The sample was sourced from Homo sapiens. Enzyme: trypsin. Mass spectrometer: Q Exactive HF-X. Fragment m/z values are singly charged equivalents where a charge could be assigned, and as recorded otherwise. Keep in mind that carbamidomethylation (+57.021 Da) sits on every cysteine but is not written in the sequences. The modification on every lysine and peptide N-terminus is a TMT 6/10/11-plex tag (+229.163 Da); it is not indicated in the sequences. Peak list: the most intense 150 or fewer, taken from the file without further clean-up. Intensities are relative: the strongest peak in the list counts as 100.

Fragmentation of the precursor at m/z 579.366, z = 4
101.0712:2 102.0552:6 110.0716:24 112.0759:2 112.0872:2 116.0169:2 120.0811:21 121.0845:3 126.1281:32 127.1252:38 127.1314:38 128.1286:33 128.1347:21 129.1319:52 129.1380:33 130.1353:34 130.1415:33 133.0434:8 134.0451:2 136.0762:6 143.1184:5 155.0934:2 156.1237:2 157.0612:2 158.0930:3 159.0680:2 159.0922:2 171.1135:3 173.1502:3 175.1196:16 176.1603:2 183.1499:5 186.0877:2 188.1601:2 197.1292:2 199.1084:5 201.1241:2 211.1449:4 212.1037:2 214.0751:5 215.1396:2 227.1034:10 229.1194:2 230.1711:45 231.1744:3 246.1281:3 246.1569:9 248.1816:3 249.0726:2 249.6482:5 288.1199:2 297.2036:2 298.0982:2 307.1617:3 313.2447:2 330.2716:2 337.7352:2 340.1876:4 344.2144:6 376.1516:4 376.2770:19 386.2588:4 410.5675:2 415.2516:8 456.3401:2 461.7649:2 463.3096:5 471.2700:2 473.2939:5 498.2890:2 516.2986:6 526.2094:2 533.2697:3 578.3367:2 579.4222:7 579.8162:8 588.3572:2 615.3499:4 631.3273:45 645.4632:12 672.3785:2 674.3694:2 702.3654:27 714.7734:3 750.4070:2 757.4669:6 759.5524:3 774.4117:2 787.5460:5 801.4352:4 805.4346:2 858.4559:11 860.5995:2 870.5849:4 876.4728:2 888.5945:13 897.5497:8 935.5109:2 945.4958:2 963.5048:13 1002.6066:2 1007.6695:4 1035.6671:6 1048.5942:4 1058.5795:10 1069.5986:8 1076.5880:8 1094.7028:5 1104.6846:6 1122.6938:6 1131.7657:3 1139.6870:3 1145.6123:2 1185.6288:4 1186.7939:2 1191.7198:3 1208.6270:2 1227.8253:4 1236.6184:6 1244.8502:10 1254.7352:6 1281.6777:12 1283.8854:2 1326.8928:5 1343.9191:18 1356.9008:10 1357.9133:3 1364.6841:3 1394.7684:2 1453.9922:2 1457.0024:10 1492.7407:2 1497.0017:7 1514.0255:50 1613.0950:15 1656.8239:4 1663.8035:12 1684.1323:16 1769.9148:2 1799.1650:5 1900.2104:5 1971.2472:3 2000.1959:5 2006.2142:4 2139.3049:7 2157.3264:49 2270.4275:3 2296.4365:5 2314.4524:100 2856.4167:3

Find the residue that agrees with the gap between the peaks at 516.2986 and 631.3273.
The match is aspartate (D): gap 115.0287, residue mass 115.0269.

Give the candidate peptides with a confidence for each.
NATDAVGIVLKELKR
Chance of being right: 99%
Other contenders: none close

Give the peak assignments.
175.1196 (y(1)) | 645.4632 (y(3)) | 1131.7657 (y(5)) | 1244.8502 (y(6)) | 1343.9191 (y(7)) | 1457.0024 (y(8)) | 1514.0255 (y(9)) | 1613.0950 (y(10)) | 1684.1323 (y(11)) | 1799.1650 (y(12)) | 1900.2104 (y(13)) | 1971.2472 (y(14)) | 344.2144 (b(1)) | 415.2516 (b(2)) | 516.2986 (b(3)) | 631.3273 (b(4)) | 702.3654 (b(5)) | 801.4352 (b(6)) | 858.4559 (b(7)) | 158.0930 (y(1)-NH3) | 1227.8253 (y(6)-NH3) | 1326.8928 (y(7)-NH3) | 1497.0017 (y(9)-NH3) | 498.2890 (b(3)-H2O) | 674.3694 (a(5)) | 2314.4524 (parent) | 288.1199 (int. ATD) | 102.0552 (imm. E) | 112.0872 (imm. R-NH3) | 230.1711 (tag ion) | 126.1281 (reporter) | 127.1252 (reporter) | 127.1314 (reporter) | 128.1286 (reporter) | 128.1347 (reporter) | 129.1319 (reporter) | 129.1380 (reporter) | 130.1353 (reporter) | 130.1415 (reporter) | 231.1744 (tag ion 13C)

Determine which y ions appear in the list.
y1, y3, y5, y6, y7, y8, y9, y10, y11, y12, y13 and y14.

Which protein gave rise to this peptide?
Small ribosomal subunit protein mS29 (DAP3, P51398), residues 235 to 249.